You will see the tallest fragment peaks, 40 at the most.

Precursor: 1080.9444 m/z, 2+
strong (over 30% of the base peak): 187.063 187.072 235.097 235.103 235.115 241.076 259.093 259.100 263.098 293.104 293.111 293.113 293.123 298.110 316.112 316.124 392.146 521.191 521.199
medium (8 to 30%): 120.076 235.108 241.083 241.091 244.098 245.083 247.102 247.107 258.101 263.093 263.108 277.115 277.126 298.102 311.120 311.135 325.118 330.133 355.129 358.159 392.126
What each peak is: b2 = 263.098, b3 = 392.146, y2-18 = 293.113, b4 = 521.191, a2 = 235.108, y2 = 311.120
Peptide call: DFEEVGAESAEGAGEGEGEEY [possible, 60%] / something else [possible, 40%]
Precursor neutral mass: 2159.874 Da

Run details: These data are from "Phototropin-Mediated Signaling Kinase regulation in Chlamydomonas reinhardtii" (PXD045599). The material is from Chlamydomonas reinhardtii. The proteins were cleaved with trypsin. Acquisition instrument: TripleTOF 5600.